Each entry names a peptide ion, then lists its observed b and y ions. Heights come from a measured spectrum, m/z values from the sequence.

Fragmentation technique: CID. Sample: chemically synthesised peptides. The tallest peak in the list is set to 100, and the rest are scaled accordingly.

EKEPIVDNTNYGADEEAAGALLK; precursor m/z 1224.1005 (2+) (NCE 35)
373.281	5	y3
387.187	3	b3
444.318	2	y4
501.340	12	y5
544.285	2	y11^2
572.377	10	y6
597.324	4	b5
643.414	15	y7
680.823	2	b12^2
696.393	7	b6
761.873	2	y15^2
772.456	10	y8
773.855	4	b14^2
811.420	15	b7
838.376	1	b15^2
901.499	44	y9
902.897	19	b16^2
925.463	4	b8
938.416	1	b17^2
973.934	3	b18^2
982.484	4	y19^2
1002.445	3	b19^2
1016.526	21	y10
1026.510	5	b9
1031.010	100	y20^2
1037.964	8	b20^2
1087.563	16	y11
1094.506	9	b21^2
1095.532	13	y21^2
1140.553	7	b10
1144.584	64	y12
1151.048	11	b22^2
1159.579	17	y22^2
1303.616	8	b11
1307.648	29	y13
1360.638	3	b12
1421.691	22	y14
1431.675	5	b13
1522.738	19	y15
1546.702	21	b14
1636.781	63	y16
1675.745	3	b15
1751.808	41	y17
1804.787	3	b16
1850.877	18	y18
1875.824	3	b17
1946.861	4	b18

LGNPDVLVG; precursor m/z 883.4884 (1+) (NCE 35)
497.235	4	b5
596.304	21	b6
599.340	10	y6
709.388	28	b7
713.383	1	y7
808.456	100	b8

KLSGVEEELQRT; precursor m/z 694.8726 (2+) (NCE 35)
242.186	7	b2
276.167	6	y2
329.218	5	b3
386.240	3	b4
404.225	8	y3
485.308	15	b5
502.256	1	y8^2
517.309	23	y4
614.351	14	b6
630.825	7	y11^2
635.344	99	b11^2
646.352	21	y5
743.393	11	b7
775.394	31	y6
872.436	11	b8
904.437	66	y7
985.520	9	b9
1003.505	11	y8
1060.527	27	y9
1113.579	8	b10
1147.559	100	y10
1260.643	40	y11

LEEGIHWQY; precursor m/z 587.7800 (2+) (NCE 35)
182.081	3	y1
243.134	9	b2
372.177	2	b3
429.198	1	b4
433.214	1	b7^2
466.717	1	y7^2
496.219	13	y3
497.243	22	b8^2
542.282	3	b5
633.278	7	y4
679.341	3	b6
803.383	6	y6
865.420	2	b7
932.426	100	y7
993.479	9	b8

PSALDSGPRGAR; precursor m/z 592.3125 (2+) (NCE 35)
175.119	3	y1
185.092	2	b2
256.129	6	b3
303.178	8	y3
307.180	2	y6^2
350.696	100	y7^2
369.213	4	b4
408.210	4	y8^2
464.752	3	y9^2
469.738	1	b10^2
484.240	36	b5
500.270	6	y10^2
505.257	1	b11^2
543.786	7	y11^2
556.331	2	y5
571.272	4	b6
613.353	3	y6
700.385	51	y7
815.412	3	y8
881.448	5	b9
1009.506	11	b11

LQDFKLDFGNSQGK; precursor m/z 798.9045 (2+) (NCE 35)
242.150	7	b2
332.193	2	y3
357.177	25	b3
419.225	12	y4
504.245	19	b4
533.268	5	y5
547.285	5	y10^2
590.289	30	y6
620.820	43	y11^2
632.340	9	b5
633.312	4	b11^2
678.333	38	y12^2
697.341	1	b12^2
725.852	3	b13^2
737.358	100	y7
742.362	6	y13^2
745.424	35	b6
852.385	82	y8
860.451	65	b7
965.469	96	y9
1007.520	17	b8
1064.541	5	b9
1093.564	35	y10
1178.584	8	b10
1240.632	27	y11
1265.616	4	b11
1355.659	33	y12
1393.675	10	b12
1450.696	4	b13

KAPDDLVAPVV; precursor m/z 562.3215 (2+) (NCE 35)
217.155	2	y2
314.207	49	y3
385.245	32	y4
405.721	2	b8^2
454.248	23	b9^2
484.313	2	y5
503.782	51	b10^2
527.246	3	b5
597.397	2	y6
640.330	4	b6
739.398	45	b7
810.436	100	b8
907.488	2	b9
924.504	4	y9
1006.557	14	b10

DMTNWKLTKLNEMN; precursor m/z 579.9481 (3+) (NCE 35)
247.075	4	b2
264.101	2	y2
348.122	1	b3
445.215	1	b7^2
495.739	1	b8^2
507.187	2	y4
545.800	2	y9^2
559.787	2	b9^2
616.329	7	b10^2
620.271	1	y5
638.840	3	y10^2
648.245	4	b5
673.350	4	b11^2
695.861	6	y11^2
737.872	21	b12^2
746.385	32	y12^2
776.340	2	b6
803.392	100	b13^2
849.413	2	y7
889.424	1	b7
990.471	5	b8